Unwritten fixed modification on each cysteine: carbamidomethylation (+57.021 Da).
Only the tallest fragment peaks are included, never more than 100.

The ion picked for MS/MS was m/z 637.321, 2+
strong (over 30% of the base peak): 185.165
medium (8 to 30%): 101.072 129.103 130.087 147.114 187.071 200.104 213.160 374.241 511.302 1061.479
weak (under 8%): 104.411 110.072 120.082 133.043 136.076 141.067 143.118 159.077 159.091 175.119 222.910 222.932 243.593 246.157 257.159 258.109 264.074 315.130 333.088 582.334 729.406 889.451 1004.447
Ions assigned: 147.114 y1 +K | 374.241 y4 +GGL | 511.302 y5 +H | 582.334 y6 +A | 729.406 y7 +F | 889.451 y8 +C | 1004.447 y9 +D | 1061.479 y10 +G | 213.160 b2 +VL | 129.103 y1-H2O | 130.087 y1-NH3 | 185.165 a2 | 333.088 int(GDC) | 110.072 immonium H | 120.082 immonium F | 133.043 immonium C(cam)
Possible identities: {"VLGDCFAHGGLK": "99%"}
PTMs: only the fixed ones | Elemental formula: C56H88N16O16S | Calculated mass: 1272.6285 Da | Share of listed intensity explained: 72% | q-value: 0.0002 | Precursor neutral mass: 1272.627 Da | Residues whose order the peaks leave open: V1-L2, G9-L11

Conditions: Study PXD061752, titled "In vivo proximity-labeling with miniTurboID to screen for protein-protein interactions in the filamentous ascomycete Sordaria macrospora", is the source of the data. Source species: Sordaria macrospora. Mycelium grown 3 days in BMM, biotin pulse; lysis, Strep-Tactin affinity capture of biotinylated proteins, SDS-PAGE, in-gel trypsin digestion, C18 StageTips; nanoLC C18 on Q Exactive HF, data-dependent top10 HCD; MaxQuant LFQ. The sample: material: mycelium, biotin affinity-enriched proteins; medium: Biomalt maize medium. Enzyme: trypsin. The instrument in this experiment was Q Exactive HF. The peak lists were processed by MaxQuant, which moves fragments of known charge to their 1+ m/z.